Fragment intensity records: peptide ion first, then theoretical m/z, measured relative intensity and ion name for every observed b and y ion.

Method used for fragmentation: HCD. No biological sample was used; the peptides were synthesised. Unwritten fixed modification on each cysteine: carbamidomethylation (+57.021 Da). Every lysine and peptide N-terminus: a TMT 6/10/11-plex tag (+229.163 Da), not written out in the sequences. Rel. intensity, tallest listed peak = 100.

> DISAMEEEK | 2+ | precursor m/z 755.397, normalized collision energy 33
[345.1971, 100] (b1+)
[376.2757, 95] (y1+)
[458.2812, 85] (b2+)
[505.3183, 40] (y2+)
[545.3132, 64] (b3+)
[616.3503, 38] (b4+)
[634.3609, 45] (y3+)
[747.3909, 72] (b5+)
[763.4035, 39] (y4+)
[876.4334, 57] (b6+)
[894.4440, 58] (y5+)
[965.4811, 49] (y6+)
[1005.4760, 36] (b7+)
[1052.5132, 72] (y7+)
[1134.5187, 46] (b8+)
[1165.5972, 48] (y8+)

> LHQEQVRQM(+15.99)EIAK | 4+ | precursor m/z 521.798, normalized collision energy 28
[224.1601, 4] (y2++)
[240.6602, 8] (b2++)
[304.6895, 24] (b3++)
[343.2543, 8] (b1+)
[369.2108, 28] (b4++)
[376.2757, 28] (y1+)
[433.2401, 12] (b5++)
[447.3128, 100] (y2+)
[465.9170, 8] (b9+++)
[480.3132, 44] (b2+)
[508.9312, 60] (b10+++)
[535.6258, 4] (y11+++)
[546.6259, 16] (b11+++)
[560.3969, 16] (y3+)
[560.8209, 12] (y7++)
[610.3552, 16] (y8++)
[674.3845, 24] (y9++)
[738.9057, 20] (y10++)
[762.8931, 24] (b10++)
[802.9350, 4] (y11++)

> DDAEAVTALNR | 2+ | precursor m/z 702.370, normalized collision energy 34
[175.1190, 77] (y1+)
[289.1619, 11] (y2+)
[345.1971, 45] (b1+)
[402.2459, 7] (y3+)
[460.2241, 100] (b2+)
[473.2831, 9] (y4+)
[531.2612, 15] (b3+)
[574.3307, 13] (y5+)
[660.3038, 38] (b4+)
[673.3992, 9] (y6+)
[731.3409, 47] (b5+)
[744.4363, 26] (y7+)
[830.4093, 25] (b6+)
[873.4789, 8] (y8+)
[931.4570, 13] (b7+)
[944.5160, 35] (y9+)
[1002.4941, 13] (b8+)
[1059.5430, 15] (y10+)
[1115.5781, 6] (b9+)
[1229.6211, 6] (b10+)

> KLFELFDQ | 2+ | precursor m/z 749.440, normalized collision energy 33
[147.0764, 11] (y1+)
[262.1034, 13] (y2+)
[409.1718, 4] (y3+)
[488.8152, 42] (b4++)
[545.3572, 44] (b5++)
[587.4281, 6] (b1+)
[618.8915, 33] (b6++)
[676.4049, 100] (b7++)
[700.5121, 3] (b2+)
[847.5806, 4] (b3+)
[976.6232, 11] (b4+)
[1089.7073, 7] (b5+)
[1236.7756, 4] (b6+)
[1351.8026, 3] (b7+)

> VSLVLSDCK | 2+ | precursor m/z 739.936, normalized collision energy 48
[329.2386, 62] (b1+)
[376.2757, 15] (y1+)
[416.2707, 100] (b2+)
[529.3547, 55] (b3+)
[532.3046, 1] (y7++)
[536.3064, 33] (y2+)
[628.4232, 24] (b4+)
[651.3333, 4] (y3+)
[738.3654, 9] (y4+)
[741.5072, 4] (b5+)
[851.4494, 5] (y5+)
[943.5662, 2] (b7+)
[950.5178, 1] (y6+)

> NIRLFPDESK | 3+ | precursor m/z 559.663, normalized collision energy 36
[307.2028, 37] (b3++)
[344.2131, 14] (b1+)
[363.7448, 8] (b4++)
[376.2757, 21] (y1+)
[402.7187, 27] (y5++)
[437.2790, 16] (b5++)
[457.2972, 12] (b2+)
[463.3078, 33] (y2+)
[476.2529, 4] (y6++)
[485.8054, 5] (b6++)
[543.3189, 100] (b7++)
[592.3503, 55] (y3+)
[607.8402, 11] (b8++)
[610.8455, 1] (y8++)
[613.3983, 3] (b3+)
[651.3562, 3] (b9++)
[667.3875, 3] (y9++)
[707.3773, 18] (y4+)
[804.4301, 38] (y5+)
[873.5508, 4] (b5+)
[951.4985, 5] (y6+)
[1064.5825, 4] (y7+)
[1085.6305, 4] (b7+)
[1214.6731, 1] (b8+)

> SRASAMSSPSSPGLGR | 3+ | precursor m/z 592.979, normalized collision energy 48
[175.1190, 80] (y1+)
[232.1404, 16] (y2+)
[237.1553, 22] (b2++)
[250.1530, 15] (y5++)
[272.6739, 5] (b3++)
[316.1899, 18] (b4++)
[317.2022, 10] (b1+)
[345.2245, 7] (y3+)
[351.7084, 20] (b5++)
[385.7114, 2] (y8++)
[402.2459, 33] (y4+)
[417.2287, 17] (b6++)
[460.7447, 21] (b7++)
[473.3033, 6] (b2+)
[499.2987, 100] (y5+)
[504.2607, 34] (b8++)
[552.7871, 3] (b9++)
[586.3307, 44] (y6+)
[631.3725, 7] (b4+)
[639.8191, 9] (b11++)
[673.3628, 57] (y7+)
[702.4096, 15] (b5+)
[770.4155, 49] (y8+)
[801.9090, 2] (b15++)
[857.4476, 12] (y9+)
[920.4821, 6] (b7+)
[944.4796, 14] (y10+)
[1007.5142, 12] (b8+)
[1075.5200, 4] (y11+)
[1146.5571, 2] (y12+)
[1233.5892, 4] (y13+)

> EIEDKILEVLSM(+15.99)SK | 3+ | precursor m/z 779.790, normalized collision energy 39
[349.1912, 1] (y4++)
[359.2128, 16] (b1+)
[376.2757, 18] (y1+)
[463.3078, 18] (y2+)
[472.2969, 7] (b2+)
[537.3158, 24] (b5++)
[593.8578, 34] (b6++)
[601.3395, 8] (b3+)
[610.3431, 4] (y3+)
[650.3998, 34] (b7++)
[697.3752, 12] (y4+)
[714.9211, 100] (b8++)
[716.3664, 33] (b4+)
[764.4554, 71] (b9++)
[810.4592, 8] (y5+)
[811.5018, 9] (y10++)
[820.9974, 33] (b10++)
[864.5134, 13] (b11++)
[869.0153, 1] (y11++)
[909.5276, 4] (y6+)
[933.5366, 2] (y12++)
[981.5471, 1] (b13++)
[990.0786, 2] (y13++)
[1038.5703, 2] (y7+)
[1073.6243, 2] (b5+)
[1151.6543, 2] (y8+)
[1186.7084, 2] (b6+)
[1299.7925, 1] (b7+)
[1428.8350, 2] (b8+)

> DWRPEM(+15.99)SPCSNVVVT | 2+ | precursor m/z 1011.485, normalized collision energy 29
[219.1339, 5] (y2+)
[318.2024, 1] (y3+)
[345.1971, 36] (b1+)
[531.2765, 2] (b2+)
[574.2738, 1] (b7++)
[687.3776, 6] (b3+)
[702.8156, 2] (b9++)
[746.3315, 5] (b10++)
[803.3530, 76] (b11++)
[839.3898, 16] (y14++)
[852.8872, 93] (b12++)
[875.4291, 1] (y8+)
[902.4214, 100] (b13++)
[913.4730, 3] (b5+)
[951.9556, 42] (b14++)
[1060.5083, 1] (b6+)
[1147.5404, 2] (b7+)
[1605.6987, 2] (b11+)
[1677.7723, 3] (y14+)
[1704.7671, 1] (b12+)
[1803.8356, 1] (b13+)